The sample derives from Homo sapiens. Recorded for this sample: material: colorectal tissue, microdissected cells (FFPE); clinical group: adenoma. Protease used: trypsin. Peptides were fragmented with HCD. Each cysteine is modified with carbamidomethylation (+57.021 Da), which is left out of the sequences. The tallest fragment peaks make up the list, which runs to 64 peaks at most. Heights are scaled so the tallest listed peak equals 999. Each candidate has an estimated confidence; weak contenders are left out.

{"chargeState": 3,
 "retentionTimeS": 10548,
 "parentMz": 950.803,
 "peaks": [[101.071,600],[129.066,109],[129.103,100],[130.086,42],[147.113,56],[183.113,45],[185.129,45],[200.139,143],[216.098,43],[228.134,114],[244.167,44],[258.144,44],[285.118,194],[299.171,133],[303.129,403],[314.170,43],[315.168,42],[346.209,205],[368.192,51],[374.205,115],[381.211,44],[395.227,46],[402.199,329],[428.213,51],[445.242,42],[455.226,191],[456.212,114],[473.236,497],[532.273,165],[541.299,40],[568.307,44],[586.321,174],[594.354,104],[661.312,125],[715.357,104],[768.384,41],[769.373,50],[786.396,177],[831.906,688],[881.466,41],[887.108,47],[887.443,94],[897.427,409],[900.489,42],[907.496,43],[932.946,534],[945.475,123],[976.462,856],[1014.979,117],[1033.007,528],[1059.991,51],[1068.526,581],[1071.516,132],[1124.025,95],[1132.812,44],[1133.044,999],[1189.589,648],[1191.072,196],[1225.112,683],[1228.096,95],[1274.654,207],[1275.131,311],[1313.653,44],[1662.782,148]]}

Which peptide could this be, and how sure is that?
SSQVAIEALSAMPTVRSFANEEGEAQK
Conf.: secure

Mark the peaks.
{"imm. Q": 101.071, "y1-H2O": 129.103, "y1-NH3": 130.086, "y1": 147.113, "int AI": 185.129, "int QV-CO": 200.139, "int SQ": 216.098, "int QV": 228.134, "y2-NH3": 258.144, "b3-H2O": 285.118, "int QVA": 299.171, "b3": 303.129, "int AIE": 314.170, "int SQV": 315.168, "y3": 346.209, "a4": 374.205, "b4": 402.199, "a5": 445.242, "b5-H2O": 455.226, "b5-NH3": 456.212, "b5": 473.236, "y5": 532.273, "b6-H2O": 568.307, "b6": 586.321, "y6": 661.312, "b7": 715.357, "b8-H2O": 768.384, "b8-NH3": 769.373, "b8": 786.396, "y15++": 831.906, "b9-H2O": 881.466, "y16++": 897.427, "y17++": 932.946, "y18++": 976.462, "y19++": 1033.007, "y20-NH3++": 1059.991, "y20++": 1068.526, "y21-H2O++": 1124.025, "y21++": 1133.044, "y22++": 1189.589, "y23++": 1225.112, "y24++": 1274.654, "y15": 1662.782}

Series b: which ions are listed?
b3, b4, b5, b6, b7 and b8.

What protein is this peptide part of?
Antigen peptide transporter 1 (TAP1, Q03518), residues 363 to 389.

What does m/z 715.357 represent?
It is b7 at m/z 715.357: the first 7 residues (SSQVAIE), charge 1+.

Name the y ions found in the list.
y1, y3, y5, y6, y15, y16, y17, y18, y19, y20, y21, y22, y23 and y24.